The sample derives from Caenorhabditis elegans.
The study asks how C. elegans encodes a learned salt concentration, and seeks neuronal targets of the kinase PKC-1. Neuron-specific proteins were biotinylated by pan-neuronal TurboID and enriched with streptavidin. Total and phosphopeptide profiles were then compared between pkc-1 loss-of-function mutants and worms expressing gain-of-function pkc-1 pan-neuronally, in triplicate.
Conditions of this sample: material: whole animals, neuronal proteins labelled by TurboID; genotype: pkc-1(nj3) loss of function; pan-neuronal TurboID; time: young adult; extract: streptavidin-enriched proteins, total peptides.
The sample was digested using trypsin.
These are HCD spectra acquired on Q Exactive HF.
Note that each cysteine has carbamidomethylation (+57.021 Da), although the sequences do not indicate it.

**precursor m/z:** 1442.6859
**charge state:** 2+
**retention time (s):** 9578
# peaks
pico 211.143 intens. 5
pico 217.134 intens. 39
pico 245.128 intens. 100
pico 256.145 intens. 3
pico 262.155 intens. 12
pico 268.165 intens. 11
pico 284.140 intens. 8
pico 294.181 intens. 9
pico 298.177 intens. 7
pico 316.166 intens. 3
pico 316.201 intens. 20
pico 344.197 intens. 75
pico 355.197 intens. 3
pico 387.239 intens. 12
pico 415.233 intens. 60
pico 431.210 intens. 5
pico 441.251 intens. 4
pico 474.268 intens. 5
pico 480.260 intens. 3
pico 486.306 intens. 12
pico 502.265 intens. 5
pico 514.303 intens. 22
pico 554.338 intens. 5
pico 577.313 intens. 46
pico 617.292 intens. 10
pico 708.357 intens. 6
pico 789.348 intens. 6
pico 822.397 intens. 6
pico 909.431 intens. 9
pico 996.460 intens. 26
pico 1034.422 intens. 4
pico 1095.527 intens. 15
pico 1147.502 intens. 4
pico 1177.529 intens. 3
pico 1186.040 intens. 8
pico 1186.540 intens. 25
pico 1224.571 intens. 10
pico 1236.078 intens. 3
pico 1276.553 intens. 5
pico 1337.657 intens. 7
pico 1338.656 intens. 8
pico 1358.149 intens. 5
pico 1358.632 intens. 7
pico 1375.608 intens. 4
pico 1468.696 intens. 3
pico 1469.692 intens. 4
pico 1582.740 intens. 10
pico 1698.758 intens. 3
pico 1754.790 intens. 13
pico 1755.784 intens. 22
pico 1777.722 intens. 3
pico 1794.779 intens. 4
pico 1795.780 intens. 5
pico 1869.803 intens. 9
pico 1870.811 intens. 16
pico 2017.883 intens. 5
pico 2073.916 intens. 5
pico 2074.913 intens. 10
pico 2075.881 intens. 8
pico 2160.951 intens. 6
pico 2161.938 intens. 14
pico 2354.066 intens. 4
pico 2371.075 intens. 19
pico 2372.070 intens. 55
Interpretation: AVPFVPISGFN[Deamidated]GDNMLEVSSNMPWFK
Match confidence: 95%
Also possible: n/a
Mods: deamidation on N11; Formula: C133H194N30O38S2; Theoretical neutral mass: 2883.3612 Da; Mass error: -1.4 ppm; Bond coverage: 19 of 25; Protein match: Elongation factor 1-alpha (eef-1A.1, P53013); Observed mass: 2883.357 Da
Annotated peaks: 344.20 [internal-VPF], 415.23 [b4], 577.31 [y4], 996.46 [y8], 514.30 [b5], 1755.78 [y15 13C], 2371.08 [y21], 1870.81 [y16 13C], 1095.53 [y9], 2161.94 [y19 13C], 1754.79 [y15], 486.31 [a5], 387.24 [a4], 268.17 [b3], 2074.91 [y18 13C], 1224.57 [y10], 617.29 [internal-PISGFN[Deamidated]], 1582.74 [y13], 294.18 [y2], 1869.80 [y16], 909.43 [y7], 1338.66 [y11 13C], 1186.04 [y21(2+)], 298.18 [internal-PIS], 1337.66 [y11], 708.36 [y5], 2160.95 [y19], 822.40 [y6], 2073.92 [y18], 554.34 [internal-PFVPI], 502.27 [internal-PISGF], 431.21 [internal-PWF], 441.25 [internal-PFVP], 2354.07 [y21-NH3], 1469.69 [y12 13C], 1177.53 [y21-NH3(2+)], 355.20 [internal-PISG], 1468.70 [y12], 480.26 [y3]